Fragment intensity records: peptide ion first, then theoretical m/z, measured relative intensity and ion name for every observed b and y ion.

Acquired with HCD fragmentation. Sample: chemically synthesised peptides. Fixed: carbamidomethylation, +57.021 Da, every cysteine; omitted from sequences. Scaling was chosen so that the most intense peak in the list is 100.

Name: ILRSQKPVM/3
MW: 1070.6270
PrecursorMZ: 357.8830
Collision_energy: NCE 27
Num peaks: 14
150.06 12 y1+
192.14 1 b3++
227.18 1 b2+
249.13 2 y2+
299.69 1 b5++
346.18 9 y3+
412.26 3 b7++
423.24 14 y7++
461.80 5 b8++
474.27 2 y4+
479.78 100 y8++
598.37 2 b5+
689.37 1 y6+
726.46 6 b6+

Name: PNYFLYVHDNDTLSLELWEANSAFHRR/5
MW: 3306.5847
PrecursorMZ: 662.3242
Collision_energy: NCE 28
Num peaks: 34
175.12 3 y1+
212.10 9 b2+
343.70 1 y5++
375.17 6 b3+
387.21 1 y6++
425.21 5 y10+++
444.23 3 y7++
462.91 3 y11+++
479.75 23 y8++
505.92 1 y12+++
522.23 5 b4+
543.61 1 y13+++
544.27 50 y9++
575.27 1 b9++
632.29 1 b10++
635.32 4 b5+
637.31 100 y10++
689.81 8 b11++
693.85 49 y11++
740.33 15 b12++
758.38 36 y12++
773.42 1 y6+
796.87 4 b13++
798.38 4 b6+
814.92 8 y13++
840.39 8 b14++
858.43 15 y14++
896.93 1 b15++
897.45 3 b7+
914.98 1 y15++
961.45 5 b16++
1378.61 1 b11+
1479.65 1 b12+
1592.74 1 b13+

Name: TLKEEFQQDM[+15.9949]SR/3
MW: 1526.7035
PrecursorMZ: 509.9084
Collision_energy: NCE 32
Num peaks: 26
175.12 14 y1+
205.10 1 y3++
215.14 31 b2+
262.15 24 y2+
262.61 3 y4++
301.16 4 b5++
326.64 3 y5++
343.23 5 b3+
374.70 7 b6++
390.67 2 y6++
409.19 37 y3+
438.73 7 b7++
464.20 1 y7++
472.28 16 b4+
502.76 1 b8++
524.21 87 y4+
601.32 53 b5+
652.27 100 y5+
657.29 38 y10++
713.84 6 y11++
748.39 27 b6+
780.33 14 y6+
876.45 5 b7+
927.40 3 y7+
1056.44 4 y8+
1185.48 4 y9+

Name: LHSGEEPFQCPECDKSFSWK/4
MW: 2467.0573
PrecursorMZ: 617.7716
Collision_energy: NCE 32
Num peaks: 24
147.11 32 y1+
251.15 40 b2+
333.19 13 y2+
338.18 7 b3+
375.67 17 b7++
395.20 3 b4+
420.22 7 y3+
449.21 3 b8++
513.24 4 b9++
524.25 25 b5+
567.29 6 y4+
593.76 8 y9++
605.93 4 y14+++
642.29 71 y10++
653.29 100 b6+
722.31 44 y11++
750.34 12 b7+
786.33 16 y12++
859.87 12 y13++
897.41 16 b8+
951.39 4 b16++
1057.48 11 y8+
1186.52 5 y9+
1283.57 22 y10+

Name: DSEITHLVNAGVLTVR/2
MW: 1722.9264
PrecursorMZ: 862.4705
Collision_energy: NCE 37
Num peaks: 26
175.12 25 y1+
203.07 12 b2+
274.19 5 y2+
332.11 36 b3+
375.24 7 y3+
445.19 8 b4+
488.32 7 y4+
546.24 12 b5+
587.39 1 y5+
589.85 12 y11++
640.38 2 y12++
644.41 17 y6+
683.30 21 b6+
715.45 19 y7+
796.38 12 b7+
804.96 2 y15++
829.49 59 y8+
895.45 4 b8+
928.56 100 y9+
1009.49 3 b9+
1041.64 75 y10+
1080.53 1 b10+
1137.55 3 b11+
1178.70 38 y11+
1279.75 33 y12+
1392.83 4 y13+

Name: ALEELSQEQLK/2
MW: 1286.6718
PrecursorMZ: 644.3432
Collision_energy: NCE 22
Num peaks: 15
147.11 18 y1+
185.13 52 b2+
260.20 8 y2+
314.17 20 b3+
388.26 10 y3+
443.21 33 b4+
517.30 13 y4+
552.28 29 y9++
556.30 34 b5+
608.82 10 y10++
643.33 9 b6+
732.39 100 y6+
845.47 36 y7+
974.52 33 y8+
1103.56 35 y9+

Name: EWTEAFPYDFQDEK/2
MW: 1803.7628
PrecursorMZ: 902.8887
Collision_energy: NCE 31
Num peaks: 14
147.11 12 y1+
276.16 10 y2+
316.13 19 b2+
391.18 8 y3+
417.18 8 b3+
519.24 12 y4+
617.26 8 b5+
666.31 33 y5+
764.33 8 b6+
781.34 17 y6+
1041.45 100 y8+
1188.52 32 y9+
1259.56 15 y10+
1388.60 11 y11+

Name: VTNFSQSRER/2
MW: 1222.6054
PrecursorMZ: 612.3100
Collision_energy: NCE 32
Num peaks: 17
175.12 56 y1+
201.12 22 b2+
304.16 6 y2+
315.17 16 b3+
338.18 100 y5++
381.70 6 y6++
455.23 10 y7++
462.23 4 b4+
512.25 28 y8++
547.29 5 y4+
562.78 57 y9++
675.35 4 y5+
762.39 18 y6+
909.45 7 y7+
920.46 7 b8+
1023.50 7 y8+
1049.50 30 b9+

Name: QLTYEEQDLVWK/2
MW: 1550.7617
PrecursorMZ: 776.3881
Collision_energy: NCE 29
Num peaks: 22
147.11 25 y1+
242.15 47 b2+
333.19 100 y2+
343.20 22 b3+
432.26 30 y3+
506.26 2 b4+
545.34 24 y4+
605.29 8 y9++
635.30 2 b5+
655.82 3 y10++
660.37 20 y5+
712.36 1 y11++
788.43 28 y6+
917.47 62 y7+
1007.43 3 b8+
1046.52 75 y8+
1120.52 3 b9+
1209.58 54 y9+
1219.58 1 b10+
1310.63 95 y10+
1405.66 1 b11+
1423.71 5 y11+

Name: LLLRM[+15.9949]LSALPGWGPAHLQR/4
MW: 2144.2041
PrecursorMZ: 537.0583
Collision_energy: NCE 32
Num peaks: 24
175.12 14 y1+
227.18 9 b2+
303.18 5 y2+
361.21 8 y6++
373.53 36 y10+++
389.72 18 y7++
416.26 12 y3+
422.26 8 b7++
457.78 4 b8++
482.76 13 y8++
511.27 29 y9++
553.32 10 y4+
559.80 100 y10++
616.34 4 y11++
640.35 6 y17+++
643.40 4 b5+
721.41 24 y6+
778.43 33 y7+
843.51 4 b7+
914.55 55 b8+
964.51 5 y8+
1021.53 11 y9+
1027.63 17 b9+
1118.59 5 y10+

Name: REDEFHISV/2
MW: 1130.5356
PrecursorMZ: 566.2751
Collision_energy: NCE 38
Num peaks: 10
118.09 2 y1+
205.12 8 y2+
286.15 3 b2+
401.18 15 b3+
407.68 22 b6++
464.22 2 b7++
507.74 2 b8++
530.22 37 b4+
677.29 100 b5+
814.35 33 b6+

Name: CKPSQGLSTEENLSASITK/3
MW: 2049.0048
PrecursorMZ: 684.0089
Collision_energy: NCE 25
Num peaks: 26
147.11 10 y1+
248.16 7 y2+
289.13 24 b2+
386.19 13 b7++
429.71 20 b8++
448.28 8 y4+
519.31 24 y5+
544.76 10 b10++
596.81 8 y11++
601.28 8 b5+
606.35 100 y6+
609.28 25 b11++
658.30 27 b6+
666.30 63 b12++
719.43 32 y7+
722.84 23 b13++
766.36 8 b14++
771.38 30 b7+
833.47 49 y8+
858.41 23 b8+
945.49 9 y18++
952.46 9 b18++
962.52 58 y9+
1091.56 33 y10+
1192.61 21 y11+
1279.64 26 y12+

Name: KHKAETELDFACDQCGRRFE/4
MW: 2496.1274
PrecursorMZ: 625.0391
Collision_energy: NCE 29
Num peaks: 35
148.06 19 y1+
266.16 10 b2+
295.13 1 y2+
297.67 3 b5++
348.20 7 b6++
394.26 2 b3+
409.84 2 y9+++
412.72 19 b7++
433.52 2 y10+++
465.29 1 b4+
469.26 19 b8++
476.72 26 y7++
482.54 4 y11+++
526.77 16 b9++
534.24 7 y8++
558.58 1 y13+++
594.34 4 b5+
600.31 6 b10++
614.25 29 y9++
635.82 2 b11++
649.77 53 y10++
664.35 4 y5+
695.38 2 b6+
723.31 68 y11++
744.67 5 y18+++
773.35 2 b13++
780.82 100 y12++
790.35 24 y19+++
824.43 9 b7+
837.36 36 y13++
901.88 8 y14++
937.51 2 b8+
952.41 5 y15++
1016.93 2 y16++
1052.45 7 y17++